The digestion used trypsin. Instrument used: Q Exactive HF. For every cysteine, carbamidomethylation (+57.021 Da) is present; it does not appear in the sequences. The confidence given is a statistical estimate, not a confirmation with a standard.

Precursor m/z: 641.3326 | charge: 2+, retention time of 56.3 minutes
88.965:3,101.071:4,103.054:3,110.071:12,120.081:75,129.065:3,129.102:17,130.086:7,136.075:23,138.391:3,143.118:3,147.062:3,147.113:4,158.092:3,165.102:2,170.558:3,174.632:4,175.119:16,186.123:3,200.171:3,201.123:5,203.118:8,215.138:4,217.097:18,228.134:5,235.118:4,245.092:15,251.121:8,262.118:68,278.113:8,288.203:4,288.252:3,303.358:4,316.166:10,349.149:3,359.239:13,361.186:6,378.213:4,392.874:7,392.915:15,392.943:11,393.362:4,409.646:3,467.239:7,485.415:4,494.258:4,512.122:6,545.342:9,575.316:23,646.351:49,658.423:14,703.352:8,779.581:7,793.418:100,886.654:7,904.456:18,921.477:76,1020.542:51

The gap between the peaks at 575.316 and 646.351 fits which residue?
The spacing comes out at 71.035. That corresponds to alanine (A), residue mass 71.037.

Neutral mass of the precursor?
1280.651 Da, obtained as 2 × (m/z − 1.00728).

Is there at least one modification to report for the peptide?
No, nothing to report.

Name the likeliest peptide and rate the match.
FNVQFASEALR 0.99

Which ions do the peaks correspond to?
175.119 = y1, 288.203 = y2, 359.239 = y3, 575.316 = y5, 646.351 = y6, 793.418 = y7, 921.477 = y8, 1020.542 = y9, 262.118 = b2, 361.186 = b3, 158.092 = y1-17, 904.456 = y8-17, 245.092 = b2-17, 228.134 = internal VQ, 101.071 = Imm-Q, 120.081 = Imm-F

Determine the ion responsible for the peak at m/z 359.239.
The peak at m/z 359.239 comes from y3, that is, the last 3 residues (ALR), charge 1+.